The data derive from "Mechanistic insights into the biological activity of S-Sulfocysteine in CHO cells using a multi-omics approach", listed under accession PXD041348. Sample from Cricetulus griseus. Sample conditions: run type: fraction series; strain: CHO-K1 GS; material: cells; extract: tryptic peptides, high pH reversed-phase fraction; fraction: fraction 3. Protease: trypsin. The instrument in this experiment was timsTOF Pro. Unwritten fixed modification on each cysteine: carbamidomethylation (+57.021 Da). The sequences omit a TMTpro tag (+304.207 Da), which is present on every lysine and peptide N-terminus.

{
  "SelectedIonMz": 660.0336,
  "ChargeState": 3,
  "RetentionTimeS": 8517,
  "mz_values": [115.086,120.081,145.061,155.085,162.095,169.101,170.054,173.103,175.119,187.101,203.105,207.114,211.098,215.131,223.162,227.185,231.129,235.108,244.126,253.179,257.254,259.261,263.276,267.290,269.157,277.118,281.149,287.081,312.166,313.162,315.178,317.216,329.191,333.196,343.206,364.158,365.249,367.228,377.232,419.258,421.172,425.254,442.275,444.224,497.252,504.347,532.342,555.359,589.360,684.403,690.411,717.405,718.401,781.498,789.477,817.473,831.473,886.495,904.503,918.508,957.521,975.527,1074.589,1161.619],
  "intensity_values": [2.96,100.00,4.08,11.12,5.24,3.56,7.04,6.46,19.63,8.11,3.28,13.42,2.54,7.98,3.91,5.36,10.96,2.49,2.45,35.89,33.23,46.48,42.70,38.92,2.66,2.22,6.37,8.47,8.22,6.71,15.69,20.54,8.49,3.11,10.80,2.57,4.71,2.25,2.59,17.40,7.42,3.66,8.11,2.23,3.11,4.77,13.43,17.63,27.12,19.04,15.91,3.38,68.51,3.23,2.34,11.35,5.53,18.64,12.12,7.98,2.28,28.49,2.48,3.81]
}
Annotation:
y1+	175.119
y3+	329.191
y4+	442.275
y5+	555.359
y6+	684.403
y7+	831.473
y8+	918.508
y9+	975.527
y10+	1074.589
y11+	1161.619
b1+	419.258
b2+	532.342
b3+	589.360
b4+	718.401
b5+	817.473
b6+	904.503
y3-NH3+	312.166
y4-NH3+	425.254
y9-H2O+	957.521
b6-H2O+	886.495
a2+	504.347
a4+	690.411
a5+	789.477
GS internal	145.061
SF-CO internal	207.114
SF internal	235.108
FE internal	277.118
GSFE internal	421.172
imm F	120.081
Potential peptides:
1. NLGEVSVGSFEILPGR - 99%
Chemical formula: C82[13C]7H145N21[15N]2O27; Precursor mass error: -3.3 ppm; Share of listed intensity explained: 55%; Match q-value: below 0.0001; Order not fixed by the main ion series: P14-G15